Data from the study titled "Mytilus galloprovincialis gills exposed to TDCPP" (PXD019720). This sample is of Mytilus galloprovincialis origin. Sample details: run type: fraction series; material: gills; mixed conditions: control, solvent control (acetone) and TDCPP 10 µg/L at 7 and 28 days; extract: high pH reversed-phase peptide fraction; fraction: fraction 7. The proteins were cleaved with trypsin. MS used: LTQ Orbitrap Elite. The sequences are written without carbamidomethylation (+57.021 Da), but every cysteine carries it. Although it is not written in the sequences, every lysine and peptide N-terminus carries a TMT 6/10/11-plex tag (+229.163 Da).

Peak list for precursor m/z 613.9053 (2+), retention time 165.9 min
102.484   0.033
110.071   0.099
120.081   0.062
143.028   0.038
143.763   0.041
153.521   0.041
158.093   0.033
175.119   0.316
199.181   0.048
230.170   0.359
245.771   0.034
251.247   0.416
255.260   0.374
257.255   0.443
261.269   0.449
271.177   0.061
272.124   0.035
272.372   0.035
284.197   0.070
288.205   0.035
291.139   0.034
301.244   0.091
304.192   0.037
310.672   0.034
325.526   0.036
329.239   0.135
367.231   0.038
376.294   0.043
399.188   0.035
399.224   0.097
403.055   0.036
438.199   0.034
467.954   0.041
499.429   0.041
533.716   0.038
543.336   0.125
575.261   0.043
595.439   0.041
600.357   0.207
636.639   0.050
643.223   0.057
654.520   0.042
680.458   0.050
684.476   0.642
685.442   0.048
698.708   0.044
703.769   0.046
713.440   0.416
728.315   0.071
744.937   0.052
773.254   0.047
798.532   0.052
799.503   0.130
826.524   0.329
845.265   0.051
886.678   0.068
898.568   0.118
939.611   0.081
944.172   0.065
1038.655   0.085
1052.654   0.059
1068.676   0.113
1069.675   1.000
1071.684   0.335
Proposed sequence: VVDGLLILR
P(correct): 0.99
Mods: only the fixed ones
Monoisotopic mass: 1225.7961 Da
Cleavages seen: 8 of 8
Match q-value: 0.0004
Source protein: Peptidyl-prolyl cis-trans isomerase (MGAL_10B083897, A0A8B6F8T9)
Position in protein: 147-155
Species: Mytilus galloprovincialis
Precursor neutral mass: 1225.796 Da
Peaks accounted for:
- 158.093: y1-NH3
- 175.119: y1
- 230.170: tag ion
- 271.177: y2-NH3
- 272.124: internal-VDG
- 284.197: internal-GLL
- 288.205: y2
- 301.244: a1
- 329.239: b1
- 399.224: internal-DGLL
- 543.336: b3
- 600.357: b4
- 684.476: y6
- 685.442: a5
- 713.440: b5
- 798.532: a6
- 799.503: y7
- 826.524: b6
- 898.568: y8
- 939.611: b7